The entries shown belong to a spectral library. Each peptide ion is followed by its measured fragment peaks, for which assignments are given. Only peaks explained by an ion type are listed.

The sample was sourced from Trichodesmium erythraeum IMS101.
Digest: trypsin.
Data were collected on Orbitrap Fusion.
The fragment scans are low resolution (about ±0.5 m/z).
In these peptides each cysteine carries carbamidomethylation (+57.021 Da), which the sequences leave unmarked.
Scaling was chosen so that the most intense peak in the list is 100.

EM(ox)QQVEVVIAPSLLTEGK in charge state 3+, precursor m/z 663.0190
422.67 / 23 = y8++
434.21 / 36 = y4+
515.19 / 31 = b4-H2O+ or y10++
547.27 / 17 = y5+
572.29 / 47 = b10++
614.28 / 24 = b5-H2O+ or y12++
632.25 / 22 = b5+
743.26 / 25 = b6-H2O+
747.33 / 24 = y7+
761.28 / 56 = b6+
762.31 / 16 = b6+ isotope
842.37 / 17 = b7-H2O+
844.46 / 100 = y8+
845.43 / 55 = y8+ isotope
860.30 / 35 = b7+
861.36 / 18 = b7+ isotope
915.48 / 42 = y9+
959.37 / 17 = b8+
1028.55 / 22 = y10+
Probability correct: 99%

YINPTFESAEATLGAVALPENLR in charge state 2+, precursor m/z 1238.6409
249.19 / 16 = a2+
277.10 / 20 = b2+
391.17 / 11 = b3+
402.27 / 11 = y3+
589.21 / 11 = b5+
611.33 / 19 = y5-NH3+
628.34 / 100 = y5+
629.36 / 40 = y5+ isotope
741.41 / 29 = y6+
742.38 / 11 = y6+ isotope
812.51 / 48 = y7+
813.42 / 23 = y7+ isotope
911.48 / 21 = y8+
912.51 / 10 = y8+ isotope
982.54 / 11 = y9+
1039.57 / 62 = y10+
1040.51 / 41 = y10+ isotope
1152.63 / 28 = y11+
1153.57 / 23 = y11+ isotope
1253.66 / 28 = y12+
1254.68 / 21 = y12+ isotope
1324.71 / 22 = y13+
1453.72 / 18 = y14+
1454.75 / 15 = y14+ isotope
1524.74 / 11 = y15+
1525.79 / 10 = y15+ isotope
1611.83 / 18 = y16+
1612.80 / 15 = y16+ isotope
1740.82 / 9 = y17+
1741.74 / 9 = y17+ isotope
Probability correct: 99%